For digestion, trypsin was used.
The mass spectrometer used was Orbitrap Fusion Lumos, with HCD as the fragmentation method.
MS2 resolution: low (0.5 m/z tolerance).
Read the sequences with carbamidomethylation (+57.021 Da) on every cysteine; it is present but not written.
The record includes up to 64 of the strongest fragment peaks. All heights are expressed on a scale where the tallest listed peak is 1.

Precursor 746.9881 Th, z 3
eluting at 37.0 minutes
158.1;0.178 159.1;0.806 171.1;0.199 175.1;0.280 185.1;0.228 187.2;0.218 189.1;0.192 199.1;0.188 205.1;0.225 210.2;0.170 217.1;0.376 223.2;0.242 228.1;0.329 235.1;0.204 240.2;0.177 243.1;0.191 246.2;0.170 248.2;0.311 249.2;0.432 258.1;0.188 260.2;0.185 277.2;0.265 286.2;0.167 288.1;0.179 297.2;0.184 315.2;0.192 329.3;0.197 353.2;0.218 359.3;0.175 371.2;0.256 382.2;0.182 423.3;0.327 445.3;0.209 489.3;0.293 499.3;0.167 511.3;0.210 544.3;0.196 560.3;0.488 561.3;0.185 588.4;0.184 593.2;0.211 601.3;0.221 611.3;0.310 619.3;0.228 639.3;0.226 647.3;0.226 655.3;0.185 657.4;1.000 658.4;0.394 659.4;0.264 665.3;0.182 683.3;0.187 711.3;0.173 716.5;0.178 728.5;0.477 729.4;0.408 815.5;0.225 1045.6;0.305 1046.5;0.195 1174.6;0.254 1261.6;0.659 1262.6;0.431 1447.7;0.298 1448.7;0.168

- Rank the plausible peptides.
  1. ASSESGATTWSEDDSAPHFEK [99%]

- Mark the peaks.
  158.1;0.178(?) 159.1;0.806(?) 171.1;0.199(?) 175.1;0.280(?) 185.1;0.228(?) 187.2;0.218(?) 189.1;0.192(?) 199.1;0.188(?) 205.1;0.225(?) 210.2;0.170(?) 217.1;0.376(?) 223.2;0.242(?) 228.1;0.329(b3-H2O+) 235.1;0.204(?) 240.2;0.177(?) 243.1;0.191(?) 246.2;0.170(b3+) 248.2;0.311(?) 249.2;0.432(?) 258.1;0.188(y2-H2O+) 260.2;0.185(?) 277.2;0.265(?) 286.2;0.167(?) 288.1;0.179(?) 297.2;0.184(?) 315.2;0.192(?) 329.3;0.197(y5++) 353.2;0.218(?) 359.3;0.175(?) 371.2;0.256(?) 382.2;0.182(?) 423.3;0.327(y3+) 445.3;0.209(?) 489.3;0.293(?) 499.3;0.167(?) 511.3;0.210(?) 544.3;0.196(?) 560.3;0.488(y4+) 561.3;0.185(y4+ isotope) 588.4;0.184(?) 593.2;0.211(?) 601.3;0.221(?) 611.3;0.310(?) 619.3;0.228(?) 639.3;0.226(y5-H2O+) 647.3;0.226(?) 655.3;0.185(b13++) 657.4;1.000(y5+) 658.4;0.394(y5+ isotope) 659.4;0.264(?) 665.3;0.182(?) 683.3;0.187(?) 711.3;0.173(?) 716.5;0.178(?) 728.5;0.477(y6+) 729.4;0.408(?) 815.5;0.225(y7+) 1045.6;0.305(y9+) 1046.5;0.195(y9+ isotope) 1174.6;0.254(y10+) 1261.6;0.659(y11+) 1262.6;0.431(y11+ isotope) 1447.7;0.298(y12+) 1448.7;0.168(y12+ isotope)

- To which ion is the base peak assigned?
  m/z: 657.4 | Ion: y5+ | Description: the last 5 residues (PHFEK), charge 1+

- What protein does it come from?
  RanBP2-type domain-containing protein (Tb10.70.1110, Q38B21), residues 460 to 480.

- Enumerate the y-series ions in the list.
  y3, y4, y5, y6, y7, y9, y10, y11 and y12.

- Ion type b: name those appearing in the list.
  b3 and b13.